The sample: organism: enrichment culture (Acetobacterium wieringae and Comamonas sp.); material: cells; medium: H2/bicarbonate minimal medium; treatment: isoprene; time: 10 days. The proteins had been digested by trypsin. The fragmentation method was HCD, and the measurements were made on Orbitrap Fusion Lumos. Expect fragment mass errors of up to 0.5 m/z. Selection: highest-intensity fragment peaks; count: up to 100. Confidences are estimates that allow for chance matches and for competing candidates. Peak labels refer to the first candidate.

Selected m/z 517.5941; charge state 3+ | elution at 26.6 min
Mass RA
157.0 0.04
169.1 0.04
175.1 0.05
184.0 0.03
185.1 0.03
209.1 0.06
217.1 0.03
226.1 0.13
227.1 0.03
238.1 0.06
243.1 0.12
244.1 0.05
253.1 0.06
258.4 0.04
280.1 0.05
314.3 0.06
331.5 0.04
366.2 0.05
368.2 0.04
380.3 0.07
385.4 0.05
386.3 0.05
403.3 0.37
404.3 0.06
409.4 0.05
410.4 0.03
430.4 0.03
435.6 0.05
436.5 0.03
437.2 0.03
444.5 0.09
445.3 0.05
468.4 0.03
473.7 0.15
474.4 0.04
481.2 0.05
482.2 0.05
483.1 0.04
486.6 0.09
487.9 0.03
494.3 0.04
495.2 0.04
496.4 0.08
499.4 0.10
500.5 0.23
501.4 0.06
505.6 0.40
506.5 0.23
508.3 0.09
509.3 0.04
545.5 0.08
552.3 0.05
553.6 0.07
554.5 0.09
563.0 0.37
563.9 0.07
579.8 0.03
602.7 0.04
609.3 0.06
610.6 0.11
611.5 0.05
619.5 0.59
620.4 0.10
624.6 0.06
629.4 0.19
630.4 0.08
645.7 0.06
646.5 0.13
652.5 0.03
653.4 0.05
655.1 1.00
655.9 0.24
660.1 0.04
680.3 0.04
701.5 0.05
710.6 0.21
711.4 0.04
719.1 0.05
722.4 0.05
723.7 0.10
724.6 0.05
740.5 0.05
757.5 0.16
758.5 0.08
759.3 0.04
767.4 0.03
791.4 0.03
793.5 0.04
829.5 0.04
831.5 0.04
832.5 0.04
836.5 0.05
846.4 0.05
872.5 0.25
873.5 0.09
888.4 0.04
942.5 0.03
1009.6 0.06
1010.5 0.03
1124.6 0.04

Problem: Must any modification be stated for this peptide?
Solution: None.

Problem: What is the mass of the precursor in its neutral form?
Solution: Subtract 1.00728 from the m/z and multiply the result by 3: 1549.760 Da.

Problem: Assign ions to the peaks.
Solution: {"y1": 175.1, "b2-NH3": 226.1, "b2": 243.1, "b3": 314.3, "y3": 403.3, "y3 M+1": 404.3, "y8-H2O++": 496.4, "y8++": 505.6, "y9++": 563.0, "y10++": 619.5, "y5": 629.4, "y5 M+1": 630.4, "y11++": 655.1, "y6": 757.5, "y6 M+1": 758.5, "y7": 872.5, "y7 M+1": 873.5, "y8": 1009.6, "y8 M+1": 1010.5, "y9": 1124.6}

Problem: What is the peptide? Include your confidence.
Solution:
- NQALDHDQLINNR, probability 99%

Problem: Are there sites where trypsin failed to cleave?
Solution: No.